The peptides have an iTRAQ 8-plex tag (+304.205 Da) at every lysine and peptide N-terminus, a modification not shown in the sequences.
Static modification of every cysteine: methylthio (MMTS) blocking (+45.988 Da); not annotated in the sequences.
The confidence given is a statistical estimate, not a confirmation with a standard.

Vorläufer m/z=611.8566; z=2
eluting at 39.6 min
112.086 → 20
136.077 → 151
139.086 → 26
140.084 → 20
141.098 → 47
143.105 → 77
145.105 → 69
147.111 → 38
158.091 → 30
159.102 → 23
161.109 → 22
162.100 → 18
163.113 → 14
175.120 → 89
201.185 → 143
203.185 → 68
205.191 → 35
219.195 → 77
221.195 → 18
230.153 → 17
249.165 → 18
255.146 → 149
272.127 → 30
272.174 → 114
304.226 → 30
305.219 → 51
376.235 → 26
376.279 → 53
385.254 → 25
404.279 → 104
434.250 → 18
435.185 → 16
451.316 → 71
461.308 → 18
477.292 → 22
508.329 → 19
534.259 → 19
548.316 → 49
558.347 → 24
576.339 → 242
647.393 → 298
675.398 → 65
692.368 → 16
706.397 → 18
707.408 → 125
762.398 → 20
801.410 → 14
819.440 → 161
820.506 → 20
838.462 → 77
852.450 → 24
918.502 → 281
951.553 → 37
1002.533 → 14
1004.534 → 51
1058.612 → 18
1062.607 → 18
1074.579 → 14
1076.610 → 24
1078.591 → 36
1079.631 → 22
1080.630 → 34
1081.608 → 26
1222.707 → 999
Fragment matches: y(1)+ +R (175.12) | y(2)+ +P (272.17) | y(3)+ +I (385.25) | y(4)+ +Y (548.32) | y(5)+ +V (647.39) | y(7)+ +GD (819.44) | b(1)+ +V (404.28) | b(2)+ +G (461.31) | b(3)+ +D (576.34) | b(4)+ +V (675.40) | b(5)+ +Y (838.46) | b(6)+ +I (951.55) | y(1)-NH3+ (158.09) | y(2)-NH3+ (255.15) | y(7)-H2O+ (801.41) | a(1)+ (376.28) | GDV internal (272.13) | imm(R-NH3) (112.09) | imm(Y) (136.08)
Interpretation: VGDVYIPR
How sure: 0.99
Competing matches: none
Modified residues: only the fixed ones; Elemental formula: C49[13C]7H91N14[15N]O15; Calculated monoisotopic mass: 1221.7024 Da; Bonds covered: 7 of 7; Precursor neutral mass: 1221.699 Da

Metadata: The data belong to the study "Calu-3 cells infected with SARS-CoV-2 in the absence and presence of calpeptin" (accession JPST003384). Sample source (organism): Homo sapiens. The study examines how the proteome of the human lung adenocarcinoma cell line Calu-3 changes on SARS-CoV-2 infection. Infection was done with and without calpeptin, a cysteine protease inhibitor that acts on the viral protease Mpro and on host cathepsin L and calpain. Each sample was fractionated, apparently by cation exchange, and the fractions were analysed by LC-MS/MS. The proteins were cleaved with trypsin. The mass spectrometer used for acquisition was TripleTOF 5600.